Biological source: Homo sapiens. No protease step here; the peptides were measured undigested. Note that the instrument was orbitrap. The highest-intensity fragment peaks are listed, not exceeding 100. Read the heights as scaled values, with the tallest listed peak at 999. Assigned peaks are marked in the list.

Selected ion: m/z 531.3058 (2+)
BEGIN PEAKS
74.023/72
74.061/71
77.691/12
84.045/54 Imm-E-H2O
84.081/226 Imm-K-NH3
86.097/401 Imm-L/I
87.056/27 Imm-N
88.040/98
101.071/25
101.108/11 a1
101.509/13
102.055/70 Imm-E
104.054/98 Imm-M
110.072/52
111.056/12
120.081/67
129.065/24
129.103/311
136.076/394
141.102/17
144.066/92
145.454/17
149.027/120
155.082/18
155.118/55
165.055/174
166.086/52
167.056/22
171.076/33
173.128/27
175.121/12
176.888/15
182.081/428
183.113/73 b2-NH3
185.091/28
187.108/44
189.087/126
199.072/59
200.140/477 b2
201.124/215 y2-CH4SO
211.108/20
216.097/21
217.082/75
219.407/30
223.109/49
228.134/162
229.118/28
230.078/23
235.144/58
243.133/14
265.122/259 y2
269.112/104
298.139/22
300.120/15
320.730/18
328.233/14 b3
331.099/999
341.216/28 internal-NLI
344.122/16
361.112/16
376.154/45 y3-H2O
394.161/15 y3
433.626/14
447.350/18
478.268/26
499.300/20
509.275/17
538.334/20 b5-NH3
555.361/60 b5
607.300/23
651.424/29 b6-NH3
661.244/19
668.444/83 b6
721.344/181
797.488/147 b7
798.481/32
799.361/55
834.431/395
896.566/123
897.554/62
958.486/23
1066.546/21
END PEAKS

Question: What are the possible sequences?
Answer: KAKNLIEVM(ox) [99%]

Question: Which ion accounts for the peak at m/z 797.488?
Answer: It is b7 at m/z 797.488: the first 7 residues (KAKNLIE), charge 1+.